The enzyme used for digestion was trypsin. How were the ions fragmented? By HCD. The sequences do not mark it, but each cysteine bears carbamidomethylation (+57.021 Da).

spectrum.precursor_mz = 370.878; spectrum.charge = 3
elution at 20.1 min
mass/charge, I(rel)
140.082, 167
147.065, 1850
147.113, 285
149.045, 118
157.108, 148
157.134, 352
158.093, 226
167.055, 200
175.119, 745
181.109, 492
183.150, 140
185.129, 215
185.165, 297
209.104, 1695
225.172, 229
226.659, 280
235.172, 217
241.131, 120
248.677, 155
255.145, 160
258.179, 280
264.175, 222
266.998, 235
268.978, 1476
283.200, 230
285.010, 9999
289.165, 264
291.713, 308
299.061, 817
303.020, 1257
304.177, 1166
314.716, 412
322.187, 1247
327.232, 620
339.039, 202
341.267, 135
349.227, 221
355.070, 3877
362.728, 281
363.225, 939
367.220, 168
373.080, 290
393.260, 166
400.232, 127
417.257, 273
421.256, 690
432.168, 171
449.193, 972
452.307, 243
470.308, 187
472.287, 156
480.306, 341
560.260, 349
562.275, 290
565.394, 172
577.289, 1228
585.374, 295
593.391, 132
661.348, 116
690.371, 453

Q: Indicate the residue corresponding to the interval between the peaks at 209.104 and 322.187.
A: The spacing comes out at 113.083. That corresponds to leucine or isoleucine (L/I), residue mass 113.084.

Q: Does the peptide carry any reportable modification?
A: Nope.

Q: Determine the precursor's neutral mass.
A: 1109.612 Da, found by subtracting 1.00728 from the m/z and multiplying the difference by 3.

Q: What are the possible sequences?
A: HAIVICNRK (99%)

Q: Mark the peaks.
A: y1+ 147.113; a2+ 181.109; b2+ 209.104; b3-H2O+ 304.177; b3+ 322.187; a4+ 393.260; y3-NH3+ 400.232; y3+ 417.257; b4+ 421.256; y4-NH3+ 560.260; y4+ 577.289; y5+ 690.371

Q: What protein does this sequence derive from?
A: Coatomer subunit alpha (COPA, F6SRZ6), residues 509 to 517.